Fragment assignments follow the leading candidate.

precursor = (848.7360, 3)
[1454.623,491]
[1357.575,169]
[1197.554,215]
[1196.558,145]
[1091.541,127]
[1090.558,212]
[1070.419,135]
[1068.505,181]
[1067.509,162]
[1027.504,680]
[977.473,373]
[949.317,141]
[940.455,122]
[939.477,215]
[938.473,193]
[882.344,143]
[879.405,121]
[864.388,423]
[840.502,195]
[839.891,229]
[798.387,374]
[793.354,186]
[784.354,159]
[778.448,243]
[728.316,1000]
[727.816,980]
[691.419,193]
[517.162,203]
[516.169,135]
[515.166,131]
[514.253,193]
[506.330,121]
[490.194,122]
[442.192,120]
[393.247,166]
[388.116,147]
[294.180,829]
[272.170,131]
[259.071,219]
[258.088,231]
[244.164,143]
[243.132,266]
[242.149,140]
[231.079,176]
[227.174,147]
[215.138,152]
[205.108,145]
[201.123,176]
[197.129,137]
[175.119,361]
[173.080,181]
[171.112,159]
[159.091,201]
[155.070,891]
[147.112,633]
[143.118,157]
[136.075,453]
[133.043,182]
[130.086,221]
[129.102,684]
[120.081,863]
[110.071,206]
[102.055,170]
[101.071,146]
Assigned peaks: no ion series assigned
Call: no reliable match
Neutral mass: 2543.186 Da

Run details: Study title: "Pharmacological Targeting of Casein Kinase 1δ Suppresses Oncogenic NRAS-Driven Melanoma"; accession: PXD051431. The sample originates from Homo sapiens. Conditions of this sample: material: cells; treatment: bait: FLAG-S-USP46; extract: tandem affinity purification (anti-FLAG then S-protein). Proteolytic enzyme: trypsin. Measured on Q Exactive (HCD).